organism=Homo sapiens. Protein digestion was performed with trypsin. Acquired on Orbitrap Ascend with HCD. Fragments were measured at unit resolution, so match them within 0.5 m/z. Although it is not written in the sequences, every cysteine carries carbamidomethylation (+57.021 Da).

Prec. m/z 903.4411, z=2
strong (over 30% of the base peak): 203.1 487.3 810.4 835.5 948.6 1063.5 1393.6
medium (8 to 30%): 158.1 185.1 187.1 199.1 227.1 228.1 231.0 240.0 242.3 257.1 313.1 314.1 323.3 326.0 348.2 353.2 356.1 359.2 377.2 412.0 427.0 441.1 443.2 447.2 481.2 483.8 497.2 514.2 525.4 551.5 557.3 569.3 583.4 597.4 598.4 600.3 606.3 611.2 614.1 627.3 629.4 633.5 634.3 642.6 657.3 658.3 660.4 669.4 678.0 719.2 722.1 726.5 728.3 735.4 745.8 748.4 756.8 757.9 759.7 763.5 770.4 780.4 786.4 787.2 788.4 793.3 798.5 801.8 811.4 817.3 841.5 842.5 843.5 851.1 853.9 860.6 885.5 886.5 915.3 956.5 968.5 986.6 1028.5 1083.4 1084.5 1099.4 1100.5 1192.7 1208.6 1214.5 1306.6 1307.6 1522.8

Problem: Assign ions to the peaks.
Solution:
y14^2: 810.4
y7: 835.5
y9: 1063.5
y12: 1393.6
y8: 948.6
y10: 1192.7
y11: 1306.6
y1: 185.1
y15^2: 853.9
y13: 1522.8
b2: 187.1
y2: 348.2
y6: 748.4
y5-H2O: 629.4
y3: 447.2
y11+i: 1307.6

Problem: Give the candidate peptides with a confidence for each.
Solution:
1. VSPESNEDISTTVVYR[Label:13C(6)15N(4)] (almost certain, 99%)

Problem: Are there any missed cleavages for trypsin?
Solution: Zero missed sites.

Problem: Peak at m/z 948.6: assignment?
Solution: m/z 948.6 is labelled y8, which refers to the last 8 residues (ISTTVVYR), charge 1+.